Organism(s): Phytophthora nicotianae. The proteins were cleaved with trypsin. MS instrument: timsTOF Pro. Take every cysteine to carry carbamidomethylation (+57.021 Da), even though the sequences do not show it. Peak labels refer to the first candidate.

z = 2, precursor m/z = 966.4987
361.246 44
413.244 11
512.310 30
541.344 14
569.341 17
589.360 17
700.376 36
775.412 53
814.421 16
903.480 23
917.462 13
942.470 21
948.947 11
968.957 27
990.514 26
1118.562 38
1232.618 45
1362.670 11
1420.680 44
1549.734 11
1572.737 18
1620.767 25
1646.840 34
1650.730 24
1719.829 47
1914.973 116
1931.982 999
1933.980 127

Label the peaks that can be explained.
361.246 y3
589.360 y5
775.412 y7
903.480 y8
990.514 y9
1118.562 y10
1232.618 y11
1420.680 y13
1549.734 y14
1620.767 y15
1719.829 y16
512.310 b5
700.376 b7
814.421 b8
942.470 b9
1931.982 precursor
413.244 int. LVAE

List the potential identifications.
VLVAEGMNQSQADEVITK
ID confidence: 99%

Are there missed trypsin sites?
No.